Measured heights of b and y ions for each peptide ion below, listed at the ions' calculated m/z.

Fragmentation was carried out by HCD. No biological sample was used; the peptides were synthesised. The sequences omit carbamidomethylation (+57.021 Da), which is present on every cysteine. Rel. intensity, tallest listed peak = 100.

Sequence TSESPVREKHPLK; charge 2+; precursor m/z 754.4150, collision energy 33
147.113 <16> y1, 189.087 <4> b2, 260.197 <9> y2,
318.130 <3> b3, 357.250 <100> y3, 494.309 <11> y4,
552.338 <4> y9 2+, 576.294 <11> b10 2+, 595.854 <18> y10 2+,
622.404 <3> y5, 624.820 <21> b11 2+, 660.375 <3> y11 2+,
681.362 <52> b12 2+, 886.427 <9> b8, 1014.521 <28> b9,
1103.668 <3> y9, 1151.580 <92> b10

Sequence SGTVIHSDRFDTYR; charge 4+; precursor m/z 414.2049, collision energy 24
145.061 <16> b2, 175.119 <3> y1, 246.108 <2> b3,
338.182 <1> y2, 399.520 <32> y9 3+, 429.217 <9> y6 2+,
437.214 <39> y10 3+, 439.230 <10> y3, 470.237 <26> y11 3+,
486.730 <5> y7 2+, 503.920 <55> y12 3+, 522.927 <100> y13 3+,
530.246 <59> y8 2+, 554.257 <2> y4, 598.776 <98> y9 2+,
655.318 <84> y10 2+, 701.325 <2> y5, 704.852 <19> y11 2+

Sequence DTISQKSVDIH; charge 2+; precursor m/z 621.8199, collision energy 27
156.077 <100> y1, 217.082 <15> b2, 269.161 <86> y2,
330.166 <8> b3, 384.188 <9> y3, 413.725 <1> y7 2+,
417.198 <7> b4, 430.230 <4> b8 2+, 457.241 <21> y8 2+,
483.256 <4> y4, 487.743 <1> b9 2+, 513.783 <24> y9 2+,
545.257 <3> b5, 564.306 <20> y10 2+, 570.288 <19> y5,
673.352 <3> b6, 698.383 <16> y6, 760.384 <4> b7,
826.442 <6> y7, 859.452 <4> b8, 913.474 <30> y8,
974.479 <50> b9, 1026.558 <4> y9, 1087.563 <19> b10

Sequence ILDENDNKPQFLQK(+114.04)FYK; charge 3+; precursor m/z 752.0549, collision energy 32
147.113 <9> y1, 227.175 <27> b2, 310.176 <22> y2,
342.202 <12> b3, 457.245 <20> y3, 656.856 <11> y9 2+,
699.382 <21> y4, 720.904 <10> y10 2+, 777.925 <15> y11 2+,
827.441 <22> y5, 835.438 <8> y12 2+, 892.460 <19> y13 2+,
940.525 <16> y6, 956.981 <19> y14 2+, 1014.495 <60> y15 2+,
1071.037 <23> y16 2+, 1087.594 <15> y7, 1167.564 <4> b10,
1215.652 <6> y8, 1312.705 <100> y9, 1440.800 <2> y10

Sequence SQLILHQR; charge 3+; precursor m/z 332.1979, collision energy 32
175.119 <58> y1, 220.622 <27> y3 2+, 277.164 <19> y4 2+,
303.178 <30> y2, 333.706 <6> y5 2+, 440.236 <83> y3,
553.320 <100> y4, 666.405 <46> y5, 779.489 <5> y6

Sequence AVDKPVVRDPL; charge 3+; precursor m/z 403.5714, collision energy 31
132.102 <6> y1, 171.113 <11> b2, 229.155 <8> y2,
344.182 <2> y3, 398.240 <25> y7 2+, 462.287 <8> y8 2+,
490.780 <13> b9 2+, 500.283 <8> y4, 511.287 <2> b5,
519.801 <5> y9 2+, 539.306 <2> b10 2+, 569.335 <4> y10 2+,
599.351 <26> y5, 610.356 <3> b6, 698.420 <15> y6,
795.472 <100> y7

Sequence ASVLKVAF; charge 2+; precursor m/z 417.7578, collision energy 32
159.076 <51> b2, 166.086 <66> y1, 237.123 <17> y2,
258.145 <9> b3, 336.192 <9> y3, 338.723 <5> y6 2+,
371.229 <8> b4, 464.287 <65> y4, 577.371 <100> y5,
598.392 <29> b6, 669.429 <5> b7, 676.439 <18> y6,
763.471 <5> y7